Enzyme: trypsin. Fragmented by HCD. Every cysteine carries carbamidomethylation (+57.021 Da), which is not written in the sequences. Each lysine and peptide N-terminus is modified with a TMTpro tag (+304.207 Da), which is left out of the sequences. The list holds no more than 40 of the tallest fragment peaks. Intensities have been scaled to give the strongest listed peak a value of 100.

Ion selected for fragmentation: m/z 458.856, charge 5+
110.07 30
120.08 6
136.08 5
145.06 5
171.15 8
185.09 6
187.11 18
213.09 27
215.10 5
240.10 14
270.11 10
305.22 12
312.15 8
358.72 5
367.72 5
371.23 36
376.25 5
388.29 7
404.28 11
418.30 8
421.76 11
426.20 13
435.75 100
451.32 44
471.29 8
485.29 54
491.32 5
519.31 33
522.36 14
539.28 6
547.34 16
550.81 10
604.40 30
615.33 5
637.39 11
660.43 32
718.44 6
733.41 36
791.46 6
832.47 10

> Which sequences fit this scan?
VDVDVPDVNIEGPDAK
Posterior probability: 99%

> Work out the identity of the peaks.
y1 = 451.32, y2 = 522.36, y3 = 637.39, y4(2+) = 367.72, y5 = 791.46, b1 = 404.28, b2 = 519.31, b4 = 733.41, b5 = 832.47, y4-H2O(2+) = 358.72, a2 = 491.32, internal GPD = 270.11, internal DVP = 312.15, internal PDVN = 426.20, internal PDVNI = 539.28, whole tag = 305.22